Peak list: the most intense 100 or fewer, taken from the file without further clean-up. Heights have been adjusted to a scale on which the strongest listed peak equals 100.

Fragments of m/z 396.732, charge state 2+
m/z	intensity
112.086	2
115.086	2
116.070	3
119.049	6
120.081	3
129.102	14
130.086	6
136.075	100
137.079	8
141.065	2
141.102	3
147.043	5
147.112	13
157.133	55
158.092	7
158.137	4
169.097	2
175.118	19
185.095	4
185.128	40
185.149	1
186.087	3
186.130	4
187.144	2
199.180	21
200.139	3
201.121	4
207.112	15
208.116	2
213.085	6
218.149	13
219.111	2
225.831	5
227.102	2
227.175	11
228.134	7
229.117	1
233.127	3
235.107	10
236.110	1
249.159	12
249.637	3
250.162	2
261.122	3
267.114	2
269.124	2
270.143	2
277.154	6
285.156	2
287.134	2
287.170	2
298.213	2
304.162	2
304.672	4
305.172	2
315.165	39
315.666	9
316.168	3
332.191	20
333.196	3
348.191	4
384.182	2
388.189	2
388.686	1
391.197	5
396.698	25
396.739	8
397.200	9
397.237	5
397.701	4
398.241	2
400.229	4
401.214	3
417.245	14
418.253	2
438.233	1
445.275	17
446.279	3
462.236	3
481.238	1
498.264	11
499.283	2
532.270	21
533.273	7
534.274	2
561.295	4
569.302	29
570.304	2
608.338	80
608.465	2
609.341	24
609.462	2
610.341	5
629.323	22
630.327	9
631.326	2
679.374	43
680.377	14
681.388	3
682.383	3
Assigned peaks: 129.102 y(1)-H2O; 130.086 y(1)-NH3; 136.075 Y immonium; 137.079 Y immonium isotope; 147.112 y(1); 157.133 a(2); 158.092 int. NA-CO; 158.137 a(2) isotope; 185.128 b(2); 186.087 int. NA; 186.130 b(2) isotope; 200.139 y(2)-H2O; 201.121 y(2)-NH3; 207.112 int. AY-CO; 208.116 int. AY-CO isotope; 218.149 y(2); 228.134 int. IN; 235.107 int. AY; 236.110 int. AY isotope; 249.159 int. YI-CO; 250.162 int. YI-CO isotope; 277.154 int. YI; 304.672 y(5) 2+; 305.172 y(5) 2+ isotope; 315.165 y(3)-NH3; 316.168 y(3)-NH3 isotope; 332.191 y(3); 333.196 y(3) isotope; 348.191 b(3); 391.197 int. YIN; 445.275 y(4); 446.279 y(4) isotope; 462.236 int. AYIN; 608.338 y(5); 609.341 y(5) isotope; 610.341 y(5) 2nd isotope; 629.323 b(6)-NH3; 630.327 b(6)-NH3 isotope; 631.326 b(6)-NH3 2nd isotope; 679.374 y(6); 680.377 y(6) isotope
Putative IDs:
#1 LAYINAK: secure
PTMs: none
Elemental formula: C37H61N9O10
Cleavages seen: 6 of 6
From protein: SWI/SNF-related matrix-associated actin-dependent regulator of chromatin subfamily E member 1 (SMARCE1, Q969G3)
Residues: 140-146
Species: Homo sapiens
Precursor neutral mass: 791.449 Da
Termini: one end was not made by the enzyme
Residues whose order the peaks leave open: none

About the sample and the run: The sample was prepared from Homo sapiens. Sample conditions: strain: Expi293F; material: purified recombinant PBAF complex bound to acetylated nucleosome; treatment: DSS cross-linking with ADP-BeF3. Digest: trypsin. Instrument: Q Exactive; fragmentation: HCD.